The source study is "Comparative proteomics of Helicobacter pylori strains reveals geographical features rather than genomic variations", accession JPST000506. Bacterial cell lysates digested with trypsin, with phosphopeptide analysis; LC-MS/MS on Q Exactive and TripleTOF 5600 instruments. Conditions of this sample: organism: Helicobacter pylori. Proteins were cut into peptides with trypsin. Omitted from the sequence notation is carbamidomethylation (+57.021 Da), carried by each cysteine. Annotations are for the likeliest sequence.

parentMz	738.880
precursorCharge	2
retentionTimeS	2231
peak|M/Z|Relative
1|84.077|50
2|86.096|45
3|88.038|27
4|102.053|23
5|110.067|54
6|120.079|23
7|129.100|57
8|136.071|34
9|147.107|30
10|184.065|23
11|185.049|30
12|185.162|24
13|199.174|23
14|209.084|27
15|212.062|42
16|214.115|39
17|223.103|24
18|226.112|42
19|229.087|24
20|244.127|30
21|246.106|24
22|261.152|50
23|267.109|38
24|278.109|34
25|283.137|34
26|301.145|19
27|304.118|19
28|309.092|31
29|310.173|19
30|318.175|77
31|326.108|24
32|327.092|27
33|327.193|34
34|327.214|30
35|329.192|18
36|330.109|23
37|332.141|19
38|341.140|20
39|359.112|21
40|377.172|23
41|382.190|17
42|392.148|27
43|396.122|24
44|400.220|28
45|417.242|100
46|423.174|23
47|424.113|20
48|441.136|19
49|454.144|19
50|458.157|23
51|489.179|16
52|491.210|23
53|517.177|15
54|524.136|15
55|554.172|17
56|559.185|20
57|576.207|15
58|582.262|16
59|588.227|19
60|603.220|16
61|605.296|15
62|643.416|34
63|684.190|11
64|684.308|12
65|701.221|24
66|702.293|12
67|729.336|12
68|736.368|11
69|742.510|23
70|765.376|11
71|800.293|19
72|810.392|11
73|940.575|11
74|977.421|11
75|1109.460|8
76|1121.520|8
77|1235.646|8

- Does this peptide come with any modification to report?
  No, none.

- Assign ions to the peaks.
  y1 +K: 147.107
y2 +N: 261.152
y3 +G: 318.175
y4 +V: 417.242
y6 +LI: 643.416
b4: 458.157
y1-H2O: 129.100
y2-NH3: 244.127
y3-NH3: 301.145
y4-NH3: 400.220
b2-H2O: 212.062
b3-H2O: 326.108
b3-NH3: 327.092
b4-NH3: 441.136
b5-H2O: 603.220
a1: 88.038
NNY internal: 392.148
imm. K-NH3: 84.077
imm. L/I: 86.096

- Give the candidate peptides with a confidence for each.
  DNNNYNVLIVGNK
Estimated confidence: very strong, 99%